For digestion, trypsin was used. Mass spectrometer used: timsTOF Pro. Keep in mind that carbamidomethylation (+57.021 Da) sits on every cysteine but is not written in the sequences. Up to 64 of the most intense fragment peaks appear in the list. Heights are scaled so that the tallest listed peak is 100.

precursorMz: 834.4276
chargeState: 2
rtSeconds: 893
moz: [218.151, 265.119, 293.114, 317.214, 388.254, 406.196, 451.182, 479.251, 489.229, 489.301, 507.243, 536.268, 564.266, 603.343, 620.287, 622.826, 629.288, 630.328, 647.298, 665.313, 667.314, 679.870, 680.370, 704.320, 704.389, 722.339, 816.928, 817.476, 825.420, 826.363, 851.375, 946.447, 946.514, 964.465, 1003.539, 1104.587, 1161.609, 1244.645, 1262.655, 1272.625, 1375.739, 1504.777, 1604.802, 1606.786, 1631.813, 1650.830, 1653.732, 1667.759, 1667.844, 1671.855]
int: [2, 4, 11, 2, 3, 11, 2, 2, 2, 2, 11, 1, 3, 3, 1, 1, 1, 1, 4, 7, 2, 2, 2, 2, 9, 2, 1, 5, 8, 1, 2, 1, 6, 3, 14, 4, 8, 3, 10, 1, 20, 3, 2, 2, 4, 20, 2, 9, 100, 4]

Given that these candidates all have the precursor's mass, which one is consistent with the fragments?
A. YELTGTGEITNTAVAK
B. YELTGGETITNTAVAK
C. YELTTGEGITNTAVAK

A

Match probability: 99%
Fragment matches:
| m/z | ion |
|---|---|
| 1667.844 | precursor |
| 1375.739 | y14 |
| 1003.539 | y10 |
| 406.196 | b3 |
| 507.243 | b4 |
| 293.114 | b2 |
| 1262.655 | y13 |
| 704.389 | y7 |
| 1161.609 | y12 |
| 825.420 | precursor-H2O^2 |
| 665.313 | b6 |
| 946.514 | y9 |
| 817.476 | y8 |
| 647.298 | b6-H2O |
| 1104.587 | y11 |
| 265.119 | a2 |
| 564.266 | b5 |
| 964.465 | b9 |
| 603.343 | y6 |
| 388.254 | y4 |
| 1504.777 | y15 |
| 1244.645 | y13-H2O |
| 704.320 | b7-H2O |
| 489.301 | y5 |
| 851.375 | b8 |
| 489.229 | b4-H2O |
| 479.251 | a4 |
| 317.214 | y3 |
| 722.339 | b7 |
| 218.151 | y2 |
| 946.447 | b9-H2O |
| 622.826 | y13-H2O^2 |
| 536.268 | a5 |